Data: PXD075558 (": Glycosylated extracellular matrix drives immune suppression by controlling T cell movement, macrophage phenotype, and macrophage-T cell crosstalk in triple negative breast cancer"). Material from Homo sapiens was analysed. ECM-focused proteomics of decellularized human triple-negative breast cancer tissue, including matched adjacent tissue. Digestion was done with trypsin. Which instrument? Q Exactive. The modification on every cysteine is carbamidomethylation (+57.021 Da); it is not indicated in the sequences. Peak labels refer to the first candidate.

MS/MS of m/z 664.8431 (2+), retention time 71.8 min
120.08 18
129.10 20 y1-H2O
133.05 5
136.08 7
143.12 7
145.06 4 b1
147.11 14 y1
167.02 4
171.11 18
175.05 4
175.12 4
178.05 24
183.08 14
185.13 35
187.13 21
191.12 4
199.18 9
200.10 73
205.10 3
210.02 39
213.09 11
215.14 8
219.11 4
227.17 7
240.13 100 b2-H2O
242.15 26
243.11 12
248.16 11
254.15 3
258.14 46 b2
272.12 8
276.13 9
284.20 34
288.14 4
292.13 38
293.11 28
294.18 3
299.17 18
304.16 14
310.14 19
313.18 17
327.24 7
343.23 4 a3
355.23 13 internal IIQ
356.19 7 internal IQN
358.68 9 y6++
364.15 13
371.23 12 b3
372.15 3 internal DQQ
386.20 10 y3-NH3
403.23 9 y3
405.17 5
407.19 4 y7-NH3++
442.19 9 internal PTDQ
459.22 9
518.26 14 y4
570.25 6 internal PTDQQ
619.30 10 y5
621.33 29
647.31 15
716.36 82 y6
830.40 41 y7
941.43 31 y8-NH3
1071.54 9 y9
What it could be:
1. [Carbamyl]-TIIQNPTDQQK | fairly confident, 90%
Mods: carbamylation on the N-terminus
Elemental formula: C55H93N17O21
Monoisotopic mass: 1327.6732 Da
Error: -1.2 ppm
Share of listed intensity explained: 42%
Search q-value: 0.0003
Protein match: Proliferation-associated protein 2G4 (PA2G4, Q9UQ80)
Location: 200-210
Species: Homo sapiens
Neutral mass: 1327.672 Da
Order not shown by the fragments: none